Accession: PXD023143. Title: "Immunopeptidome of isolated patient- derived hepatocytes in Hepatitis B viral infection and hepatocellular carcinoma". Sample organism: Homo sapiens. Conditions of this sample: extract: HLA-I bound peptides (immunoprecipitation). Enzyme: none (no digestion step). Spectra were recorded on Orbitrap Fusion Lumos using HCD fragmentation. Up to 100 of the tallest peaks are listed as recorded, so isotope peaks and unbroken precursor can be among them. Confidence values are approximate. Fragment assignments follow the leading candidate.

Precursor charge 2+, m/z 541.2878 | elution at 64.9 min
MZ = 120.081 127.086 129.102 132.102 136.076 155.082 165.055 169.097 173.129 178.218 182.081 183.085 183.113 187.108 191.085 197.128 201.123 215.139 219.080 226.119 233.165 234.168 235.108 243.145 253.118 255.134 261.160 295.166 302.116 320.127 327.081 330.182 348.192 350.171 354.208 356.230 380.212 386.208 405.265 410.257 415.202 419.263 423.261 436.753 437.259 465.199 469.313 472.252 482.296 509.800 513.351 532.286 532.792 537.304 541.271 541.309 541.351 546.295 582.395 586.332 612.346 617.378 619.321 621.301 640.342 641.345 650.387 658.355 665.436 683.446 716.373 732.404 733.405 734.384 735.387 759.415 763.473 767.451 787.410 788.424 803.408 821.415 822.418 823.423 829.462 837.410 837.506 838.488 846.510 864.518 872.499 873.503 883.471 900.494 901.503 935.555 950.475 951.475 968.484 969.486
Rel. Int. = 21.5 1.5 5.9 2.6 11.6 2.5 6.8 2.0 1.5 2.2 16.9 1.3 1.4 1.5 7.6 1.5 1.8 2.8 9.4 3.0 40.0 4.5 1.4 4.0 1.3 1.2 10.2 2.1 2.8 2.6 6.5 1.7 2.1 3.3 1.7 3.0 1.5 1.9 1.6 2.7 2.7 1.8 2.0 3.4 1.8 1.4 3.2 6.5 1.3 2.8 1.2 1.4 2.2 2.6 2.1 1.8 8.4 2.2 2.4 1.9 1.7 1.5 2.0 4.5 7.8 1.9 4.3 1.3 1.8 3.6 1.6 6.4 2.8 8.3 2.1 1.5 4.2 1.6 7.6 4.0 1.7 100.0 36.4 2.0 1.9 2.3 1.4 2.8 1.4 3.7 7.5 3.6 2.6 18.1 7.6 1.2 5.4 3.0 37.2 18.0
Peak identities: 182.081 y1 +Y, 253.118 y2 +A, 350.171 y3 +P, 465.199 y4 +D, 621.301 y5 +R, 734.384 y6 +L, 821.415 y7 +S, 968.484 y8 +F, 261.160 b2 +IF, 348.192 b3 +S, 617.378 b5 +LR, 732.404 b6 +D, 829.462 b7 +P, 900.494 b8 +A, 235.108 y2-H2O, 716.373 y6-H2O, 803.408 y7-H2O, 950.475 y8-H2O, 330.182 b3-H2O, 883.471 b8-NH3, 233.165 a2, 872.499 a8, 532.286 precursor-H2O++, 169.097 PA internal, 173.129 SL-CO internal, 183.113 SL-H2O internal, 201.123 SL internal, 472.252 SLRD internal, 120.081 immonium F, 136.076 immonium Y, 183.085 y1 13C, 234.168 a2 13C, 733.405 b6 13C, 735.387 y6 13C, 822.418 y7 13C, 823.423 y7 13C2, 873.503 a8 13C, 901.503 b8 13C, 951.475 y8-H2O 13C, 969.486 y8 13C
Peptide call: IFSLRDPAY
Probability correct: 0.99
Other contenders: nothing close
Molecular formula: C51H76N12O14
Precursor mass error: +0.6 ppm
Intensity explained: 69%
Cleavages seen: 8 of 8
From protein: Plasma membrane ascorbate-dependent reductase CYBRD1 (CYBRD1, Q53TN4)
Residues: 183-191
Precursor neutral mass: 1080.561 Da
Order taken from the database: none
Probably mixed in: M(ox)ATLLNKLY/2 at m/z 541.80, with 219.080 b2, 295.166 y2, 320.127 b3, 423.261 y3, 537.304 y4, 546.295 b5, 650.387 y5, 763.473 y6, 864.518 y7, 935.555 y8